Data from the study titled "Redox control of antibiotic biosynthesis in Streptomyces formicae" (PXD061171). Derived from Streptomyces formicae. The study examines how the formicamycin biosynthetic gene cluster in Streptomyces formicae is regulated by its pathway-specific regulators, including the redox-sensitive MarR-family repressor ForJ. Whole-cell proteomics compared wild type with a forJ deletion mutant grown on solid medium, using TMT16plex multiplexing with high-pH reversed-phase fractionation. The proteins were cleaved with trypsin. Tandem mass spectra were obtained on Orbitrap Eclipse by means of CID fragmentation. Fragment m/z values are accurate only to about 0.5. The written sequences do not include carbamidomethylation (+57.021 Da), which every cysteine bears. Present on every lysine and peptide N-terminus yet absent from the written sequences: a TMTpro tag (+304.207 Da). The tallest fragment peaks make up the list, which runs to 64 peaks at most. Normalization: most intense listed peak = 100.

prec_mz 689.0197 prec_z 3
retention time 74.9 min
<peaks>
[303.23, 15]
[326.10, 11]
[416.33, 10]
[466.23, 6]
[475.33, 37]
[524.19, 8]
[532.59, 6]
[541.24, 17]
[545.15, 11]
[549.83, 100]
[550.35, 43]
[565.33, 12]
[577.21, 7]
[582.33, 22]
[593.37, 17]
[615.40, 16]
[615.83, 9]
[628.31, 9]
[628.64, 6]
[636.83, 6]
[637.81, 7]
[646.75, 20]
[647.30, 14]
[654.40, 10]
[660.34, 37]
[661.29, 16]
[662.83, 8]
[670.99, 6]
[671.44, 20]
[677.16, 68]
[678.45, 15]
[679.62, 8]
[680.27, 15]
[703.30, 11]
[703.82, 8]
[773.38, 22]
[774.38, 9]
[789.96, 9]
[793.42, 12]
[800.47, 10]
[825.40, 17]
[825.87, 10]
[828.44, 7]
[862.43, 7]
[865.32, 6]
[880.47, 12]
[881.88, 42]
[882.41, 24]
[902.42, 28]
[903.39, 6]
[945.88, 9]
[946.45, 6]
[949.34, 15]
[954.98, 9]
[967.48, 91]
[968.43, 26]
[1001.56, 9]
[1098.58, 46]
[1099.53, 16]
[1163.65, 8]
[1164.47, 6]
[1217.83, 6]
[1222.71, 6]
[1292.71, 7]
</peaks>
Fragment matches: 303.23 y2 +QR | 416.33 y3 +L | 660.34 y5 +DE | 773.38 y6 +I | 902.42 y7 +E | 1001.56 y8 +V | 1098.58 y9 +P | 549.83 y9(2+) | 593.37 y10(2+) +S | 636.83 y11(2+) +S | 565.33 b2 +ME | 678.45 b3 +I | 793.42 b4 +D | 880.47 b5 +S | 967.48 b6 +S | 1163.65 b8 +PV | 582.33 b8(2+) | 1292.71 b9 +E | 646.75 b9(2+) | 703.30 b10(2+) +I | 825.40 b12(2+) +DE | 881.88 b13(2+) +L | 945.88 b14(2+) +Q | 862.43 b5-18 | 637.81 b9-18(2+) | 661.29 y5 13C | 679.62 b3 13C | 774.38 y6 13C | 903.39 y7 13C | 968.43 b6 13C | 1099.53 y9 13C | 1164.47 b8 13C
Ranked matches:
* MEIDSSPVEIDELQR: confident, 99%
Mods: only the fixed ones
Monoisotopic mass: 2064.0370 Da
Error: +0.1 ppm
Share of listed intensity explained: 60%
Bonds covered: 12 of 14
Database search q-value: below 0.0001